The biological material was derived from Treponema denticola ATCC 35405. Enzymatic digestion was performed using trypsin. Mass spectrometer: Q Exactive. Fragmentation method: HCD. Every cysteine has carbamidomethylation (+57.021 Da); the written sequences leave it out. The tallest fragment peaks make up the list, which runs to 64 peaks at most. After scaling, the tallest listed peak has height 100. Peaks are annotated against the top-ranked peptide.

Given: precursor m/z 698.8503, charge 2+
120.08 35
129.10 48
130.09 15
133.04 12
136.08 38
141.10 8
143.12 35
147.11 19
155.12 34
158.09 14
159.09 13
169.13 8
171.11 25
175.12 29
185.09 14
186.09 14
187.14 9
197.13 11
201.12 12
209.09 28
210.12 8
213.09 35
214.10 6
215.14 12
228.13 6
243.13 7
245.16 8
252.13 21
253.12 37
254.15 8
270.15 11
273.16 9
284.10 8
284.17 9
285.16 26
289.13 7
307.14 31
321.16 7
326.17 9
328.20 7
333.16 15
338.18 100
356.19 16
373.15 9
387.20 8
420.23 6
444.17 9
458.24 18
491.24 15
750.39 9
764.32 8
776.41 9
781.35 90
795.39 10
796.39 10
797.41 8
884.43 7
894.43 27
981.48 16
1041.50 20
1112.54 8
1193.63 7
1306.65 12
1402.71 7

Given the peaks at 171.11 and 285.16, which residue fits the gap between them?
It works out to 114.05, which fits asparagine (N) (residue mass 114.04).

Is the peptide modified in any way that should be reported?
None to report.

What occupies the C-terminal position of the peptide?
Arginine, R.

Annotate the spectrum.
y1 +R = 175.12; y2 +Y = 338.18; y7 = 781.35; y8 +L = 894.43; y9 +F = 1041.50; y10 +A = 1112.54; b2 +GL = 171.11; b3 +N = 285.16; b4 +A = 356.19; y1-NH3 = 158.09; y2-NH3 = 321.16; y7-NH3 = 764.32; a2 = 143.12; a4 = 328.20; int PS = 185.09; int NA = 186.09; int LN = 228.13; int NAF = 333.16; int PSSGD = 444.17; immonium F = 120.08; immonium Y = 136.08

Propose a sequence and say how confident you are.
{"GLNAFLPSSGDYR": "near certain, 99%"}

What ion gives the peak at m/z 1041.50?
The m/z 1041.50 peak is y9, meaning the last 9 residues (FLPSSGDYR), charge 1+.

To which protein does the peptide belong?
Uncharacterized protein (TDE_2376, Q73K46), residues 61 to 73.

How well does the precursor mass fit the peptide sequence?
Taking 698.8464 as the calculated m/z, the error equals +5.6 ppm.